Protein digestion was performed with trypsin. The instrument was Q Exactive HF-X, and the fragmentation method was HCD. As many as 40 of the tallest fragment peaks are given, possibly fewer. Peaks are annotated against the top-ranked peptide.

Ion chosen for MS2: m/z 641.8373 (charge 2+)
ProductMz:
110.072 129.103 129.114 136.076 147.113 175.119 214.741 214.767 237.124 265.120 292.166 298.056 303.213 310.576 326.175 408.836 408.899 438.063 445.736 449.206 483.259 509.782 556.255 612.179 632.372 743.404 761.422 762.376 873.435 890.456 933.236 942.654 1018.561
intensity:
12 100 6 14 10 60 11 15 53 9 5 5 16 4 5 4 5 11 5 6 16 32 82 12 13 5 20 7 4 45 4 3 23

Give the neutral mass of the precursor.
Mass (neutral) 1281.660 Da, computed as (m/z − 1.00728) × 2.

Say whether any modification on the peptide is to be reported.
No, nothing to report.

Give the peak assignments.
y1+ at 147.11, y2+ at 303.21, y5+ at 632.37, y6+ at 761.42, y7+ at 890.46, y7++ at 445.74, y8+ at 1018.56, y8++ at 509.78, b2+ at 265.12, y1-H2O+ at 129.10, y6-H2O+ at 743.40, y7-NH3+ at 873.44, a2+ at 237.12, immonium R at 129.11, immonium Y at 136.08

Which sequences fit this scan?
TYKEETLDRK
Reliability: high
Also possible: none